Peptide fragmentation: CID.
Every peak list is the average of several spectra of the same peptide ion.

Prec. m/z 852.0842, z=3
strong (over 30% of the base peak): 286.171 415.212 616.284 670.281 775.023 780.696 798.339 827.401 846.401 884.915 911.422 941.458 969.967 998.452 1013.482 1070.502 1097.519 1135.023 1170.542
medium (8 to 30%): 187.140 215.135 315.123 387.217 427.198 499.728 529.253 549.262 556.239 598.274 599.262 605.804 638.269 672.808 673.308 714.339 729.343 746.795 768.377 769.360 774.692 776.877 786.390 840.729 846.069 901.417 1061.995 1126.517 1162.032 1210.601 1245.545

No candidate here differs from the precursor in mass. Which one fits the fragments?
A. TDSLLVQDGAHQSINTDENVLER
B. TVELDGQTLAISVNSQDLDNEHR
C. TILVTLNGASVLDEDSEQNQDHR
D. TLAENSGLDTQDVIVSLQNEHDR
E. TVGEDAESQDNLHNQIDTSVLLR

(D)
Tally of matched b and y ions: 0 for A, 1 for B, 3 for C, 29 for D and 0 for E.

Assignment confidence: 99%
Fragment ions: {"187.14": "a2", "215.14": "b2", "286.17": "b3", "315.12": "internal-AEN", "387.22": "a4", "415.21": "b4", "427.20": "y3", "499.73": "y8^2", "529.25": "b5", "549.26": "y9^2", "556.24": "y4", "598.27": "b6-18", "599.26": "b6-17", "605.80": "y10^2", "616.28": "b6", "670.28": "y5", "673.31": "b7", "768.38": "b8-18", "769.36": "b8-17", "776.88": "y13^2", "780.70": "y21^3", "786.39": "b8", "798.34": "y6", "827.40": "y14^2", "846.07": "precursor-18^3", "846.40": "precursor-17^3", "884.92": "y15^2", "901.42": "b9", "911.42": "y7", "941.46": "y16^2", "969.97": "y17^2", "998.45": "y8", "1013.48": "y18^2", "1062.00": "y19-17^2", "1070.50": "y19^2", "1097.52": "y9", "1126.52": "y20-17^2", "1135.02": "y20^2", "1162.03": "y21-17^2", "1170.54": "y21^2", "1210.60": "y10", "1245.55": "b12"}